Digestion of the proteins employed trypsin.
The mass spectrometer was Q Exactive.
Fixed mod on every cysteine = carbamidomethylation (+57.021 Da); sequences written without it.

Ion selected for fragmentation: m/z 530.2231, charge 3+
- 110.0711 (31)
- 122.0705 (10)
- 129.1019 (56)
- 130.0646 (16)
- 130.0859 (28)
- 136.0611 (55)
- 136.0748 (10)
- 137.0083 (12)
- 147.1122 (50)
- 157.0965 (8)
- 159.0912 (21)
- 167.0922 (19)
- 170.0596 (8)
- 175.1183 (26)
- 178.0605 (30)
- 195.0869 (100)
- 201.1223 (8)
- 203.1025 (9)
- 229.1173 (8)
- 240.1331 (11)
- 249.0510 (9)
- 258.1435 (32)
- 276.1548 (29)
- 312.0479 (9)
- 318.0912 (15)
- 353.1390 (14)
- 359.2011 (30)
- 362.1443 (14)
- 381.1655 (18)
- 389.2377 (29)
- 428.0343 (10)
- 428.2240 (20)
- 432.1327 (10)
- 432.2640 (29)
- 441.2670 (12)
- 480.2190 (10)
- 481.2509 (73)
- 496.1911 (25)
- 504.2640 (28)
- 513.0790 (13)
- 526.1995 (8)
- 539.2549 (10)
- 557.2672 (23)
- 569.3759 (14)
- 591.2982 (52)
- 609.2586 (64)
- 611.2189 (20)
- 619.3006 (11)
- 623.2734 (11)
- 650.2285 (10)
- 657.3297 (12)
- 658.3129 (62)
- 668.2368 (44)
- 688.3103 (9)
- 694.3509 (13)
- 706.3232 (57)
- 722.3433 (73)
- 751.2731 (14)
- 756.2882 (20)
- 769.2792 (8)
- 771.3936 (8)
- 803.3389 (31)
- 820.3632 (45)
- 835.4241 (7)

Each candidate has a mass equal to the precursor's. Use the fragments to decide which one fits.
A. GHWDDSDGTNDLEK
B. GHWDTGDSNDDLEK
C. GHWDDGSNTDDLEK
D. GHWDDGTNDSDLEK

D, sequence GHWDDGTNDSDLEK.

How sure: 99%
Ion assignments:
| m/z | ion |
|---|---|
| 147.1122 | y1 |
| 276.1548 | y2 |
| 389.2377 | y3 |
| 504.2640 | y4 |
| 591.2982 | y5 |
| 706.3232 | y6 |
| 820.3632 | y7 |
| 195.0869 | b2 |
| 381.1655 | b3 |
| 496.1911 | b4 |
| 611.2189 | b5 |
| 668.2368 | b6 |
| 769.2792 | b7 |
| 129.1019 | y1-H2O |
| 130.0859 | y1-NH3 |
| 258.1435 | y2-H2O |
| 688.3103 | y6-H2O |
| 803.3389 | y7-NH3 |
| 650.2285 | b6-H2O |
| 751.2731 | b7-H2O |
| 167.0922 | a2 |
| 201.1223 | DL-CO internal |
| 229.1173 | DL internal |
| 318.0912 | DSD internal |
| 432.1327 | NDSD internal |
| 110.0711 | immonium H |
| 159.0912 | immonium W |